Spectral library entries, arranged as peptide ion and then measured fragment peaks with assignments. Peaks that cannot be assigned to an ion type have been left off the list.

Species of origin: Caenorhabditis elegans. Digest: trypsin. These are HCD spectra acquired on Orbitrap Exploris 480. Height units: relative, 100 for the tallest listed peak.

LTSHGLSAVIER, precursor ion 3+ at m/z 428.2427
  175.1184 83 [y1]
  304.1593 36 [y2]
  417.2437 100 [y3]
  491.2750 41 [y9(2+)]
  496.2520 14 [b5]
  516.3089 41 [y4]
  576.3083 13 [y11-H2O(2+)]
  585.3138 29 [y11(2+)]
  587.3458 14 [y5]
  674.3808 28 [y6]
  678.3551 16 [b7-H2O]
  749.3945 21 [b8-H2O]
  844.4797 41 [y8]
Estimated confidence: confident

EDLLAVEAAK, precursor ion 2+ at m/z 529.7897
  129.1018 24 [y1-H2O]
  147.1123 20 [y1]
  200.1387 12 [y2-H2O]
  217.0806 14 [a2]
  218.1494 16 [y2]
  227.0658 15 [b2-H2O]
  229.1152 13 [int(DL)]
  245.0763 43 [b2]
  289.1858 17 [y3]
  300.1527 12 [int(AVE)]
  340.1524 16 [b3-H2O]
  418.2292 19 [y4]
  453.2310 13 [b4-H2O]
  517.2935 29 [y5]
  588.3325 100 [y6]
  701.4200 55 [y7]
  814.4990 13 [y8]
Estimated confidence: confident

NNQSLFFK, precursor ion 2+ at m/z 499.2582
  120.0802 15 [Imm-F]
  129.1016 100 [y1-H2O]
  130.0857 14 [y1-NH3]
  147.1118 23 [y1]
  212.0656 12 [b2-NH3]
  229.0919 8 [b2]
  294.1797 18 [y2]
  441.2473 14 [y3]
  554.3330 7 [y4]
  641.3638 15 [y5]
  752.3917 7 [y6-NH3]
  769.4262 7 [y6]
Estimated confidence: confident

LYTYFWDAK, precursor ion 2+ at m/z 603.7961
  120.0805 27 [Imm-F]
  129.1020 21 [y1-H2O]
  130.0862 11 [y1-NH3]
  136.0750 100 [Imm-Y]
  147.1122 9 [y1]
  159.0909 12 [Imm-W]
  201.1228 8 [y2-NH3]
  218.1494 23 [y2]
  237.1205 14 [int(YT-CO)]
  249.1584 94 [a2]
  265.1180 11 [int(YT)]
  277.1535 17 [b2]
  333.1756 15 [y3]
  449.1773 10 [int(FWD)]
  519.2522 15 [y4]
  666.3237 36 [y5]
  930.4307 60 [y7]
Estimated confidence: confident